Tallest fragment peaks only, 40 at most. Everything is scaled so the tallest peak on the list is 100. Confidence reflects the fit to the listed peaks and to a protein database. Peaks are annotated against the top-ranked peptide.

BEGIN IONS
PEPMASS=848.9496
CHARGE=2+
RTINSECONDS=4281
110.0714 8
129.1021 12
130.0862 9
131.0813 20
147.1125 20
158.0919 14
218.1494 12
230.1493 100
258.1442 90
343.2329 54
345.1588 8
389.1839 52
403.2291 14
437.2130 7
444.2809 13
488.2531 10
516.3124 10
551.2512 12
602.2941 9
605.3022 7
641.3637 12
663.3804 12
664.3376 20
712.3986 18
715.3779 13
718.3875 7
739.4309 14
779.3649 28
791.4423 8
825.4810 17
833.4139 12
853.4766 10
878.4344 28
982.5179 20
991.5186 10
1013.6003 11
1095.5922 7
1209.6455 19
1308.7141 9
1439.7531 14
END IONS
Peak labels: 129.1021 y1-H2O, 130.0862 y1-NH3, 131.0813 a1, 147.1125 y1, 230.1493 a2, 258.1442 b2, 343.2329 y3, 345.1588 internal MVN, 389.1839 b3, 488.2531 b4, 602.2941 b5, 715.3779 b6, 739.4309 y7, 853.4766 y8, 982.5179 y9, 1095.5922 y10, 1209.6455 y11, 1308.7141 y12, 1439.7531 y13
Putative peptide: (cam)-TVMVNIENPEGIPVK - 65%

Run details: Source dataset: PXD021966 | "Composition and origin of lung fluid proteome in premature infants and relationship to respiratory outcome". The sample was taken from Homo sapiens. Protease for the digest: trypsin. The instrument in this experiment was Q Exactive; ions were fragmented by HCD.